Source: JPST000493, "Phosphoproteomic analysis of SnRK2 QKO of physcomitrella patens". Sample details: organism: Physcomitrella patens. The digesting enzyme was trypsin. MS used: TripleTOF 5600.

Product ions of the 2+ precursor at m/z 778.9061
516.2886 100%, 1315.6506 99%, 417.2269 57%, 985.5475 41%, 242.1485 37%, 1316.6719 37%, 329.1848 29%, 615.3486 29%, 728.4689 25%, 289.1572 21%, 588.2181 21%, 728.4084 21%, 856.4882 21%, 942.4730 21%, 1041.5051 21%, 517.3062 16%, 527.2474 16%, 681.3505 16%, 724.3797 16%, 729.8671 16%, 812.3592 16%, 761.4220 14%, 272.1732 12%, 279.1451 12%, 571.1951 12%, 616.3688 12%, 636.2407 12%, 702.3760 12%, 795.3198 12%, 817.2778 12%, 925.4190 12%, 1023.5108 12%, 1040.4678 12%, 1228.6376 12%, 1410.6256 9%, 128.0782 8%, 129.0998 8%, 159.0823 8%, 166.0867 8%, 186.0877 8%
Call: IQSNEEQLVVQNR (0.99)
Modified residues: none | Chemical formula: C64H109N21O24 | Matched intensity: 55% | Bonds covered: 8 of 12 | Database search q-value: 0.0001 | Measured neutral mass: 1555.798 Da | Residues whose order the peaks leave open: I1-Q2, N4-E5, Q7-L8, N12-R13
Fragment ions: 516.29 y4; 1315.65 y11; 417.23 y3; 985.55 y8; 242.15 b2; 329.18 b3; 615.35 y5; 289.16 y2; 856.49 y7; 1041.51 b9; 925.42 b8-NH3; 1023.51 b9-H2O; 1228.64 y10